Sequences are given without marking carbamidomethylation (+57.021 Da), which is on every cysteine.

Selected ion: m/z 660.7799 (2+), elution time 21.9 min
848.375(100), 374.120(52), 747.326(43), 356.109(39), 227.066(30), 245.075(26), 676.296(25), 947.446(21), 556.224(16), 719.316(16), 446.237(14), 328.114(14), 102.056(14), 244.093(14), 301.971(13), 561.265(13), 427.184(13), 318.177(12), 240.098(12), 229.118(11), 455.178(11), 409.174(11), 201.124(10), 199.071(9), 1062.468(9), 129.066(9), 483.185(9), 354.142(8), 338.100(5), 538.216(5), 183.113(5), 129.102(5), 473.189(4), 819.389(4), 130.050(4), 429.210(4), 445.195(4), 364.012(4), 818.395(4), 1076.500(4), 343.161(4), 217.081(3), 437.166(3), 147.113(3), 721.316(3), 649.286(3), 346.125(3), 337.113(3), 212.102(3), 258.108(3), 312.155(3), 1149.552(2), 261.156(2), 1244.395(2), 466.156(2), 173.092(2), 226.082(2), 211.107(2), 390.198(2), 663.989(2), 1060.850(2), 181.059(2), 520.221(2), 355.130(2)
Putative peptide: EDEVTADDQGNK, probability 99%
Mods: none
Theoretical neutral mass: 1319.5477 Da
Residues whose order the peaks leave open: E1-D2
Assigned peaks: a1 102.056; y1-H2O 129.102; y1 147.113; int TA 173.092; int VT-H2O 183.113; int VT 201.124; int EV-H2O 211.107; a2 217.081; b2-H2O 227.066; int EV 229.118; int DQ 244.093; b2 245.075; y2 261.156; y3 318.177; a3 346.125; b3-H2O 356.109; b3 374.120; y4-NH3 429.210; a4 445.195; y4 446.237; b4-H2O 455.178; b4 473.189; b5-H2O 556.224; y5 561.265; y6 676.296; y7 747.326; y8 848.375; y9 947.446; y10 1076.500

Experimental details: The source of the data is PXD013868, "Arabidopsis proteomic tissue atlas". Organism of origin: Arabidopsis thaliana. Sample details: strain: Columbia-0; genotype: wild type. Proteolysis: trypsin. Instrument and fragmentation method: Q Exactive HF, HCD.